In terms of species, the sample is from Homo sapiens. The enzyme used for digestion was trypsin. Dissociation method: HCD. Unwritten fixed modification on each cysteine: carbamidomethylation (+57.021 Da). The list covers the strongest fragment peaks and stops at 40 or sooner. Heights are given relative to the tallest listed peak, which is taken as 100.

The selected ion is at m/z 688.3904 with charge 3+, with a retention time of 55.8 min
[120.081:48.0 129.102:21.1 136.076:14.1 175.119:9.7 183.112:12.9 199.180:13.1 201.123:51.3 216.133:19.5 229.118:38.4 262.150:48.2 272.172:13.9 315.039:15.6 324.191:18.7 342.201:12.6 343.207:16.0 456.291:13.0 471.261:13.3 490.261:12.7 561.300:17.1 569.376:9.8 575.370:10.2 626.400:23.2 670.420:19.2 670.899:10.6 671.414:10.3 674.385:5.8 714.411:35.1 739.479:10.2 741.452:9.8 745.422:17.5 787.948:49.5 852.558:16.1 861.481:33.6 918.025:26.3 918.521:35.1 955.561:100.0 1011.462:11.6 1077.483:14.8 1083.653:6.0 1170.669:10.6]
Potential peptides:
- EVLFFSGLSKPIALALDSR (99%)
Mods: none
Formula: C96H155N23O27
Precursor error: +1.5 ppm
Matched intensity: 71%
Protein: Low-density lipoprotein receptor-related protein 6 (LRP6, O75581)
Residues the ladder does not order: E1-V2, G7-L8, P11-I12, L16-D17
Fragment matches:
y9	955.561
a2	201.123
y15 2+	787.948
y2	262.150
immonium F	120.081
b2	229.118
y14 2+	714.411
y17 2+ 13C	918.521
y16 2+	861.481
y17 2+	918.025
internal-SK	216.133
b3-H2O	324.191
y7	745.422
y5	561.300
b4-H2O	471.261
y4	490.261
b3	342.201
y13 2+	670.899
y11	1170.669
y1	175.119
y10	1083.653
y6	674.385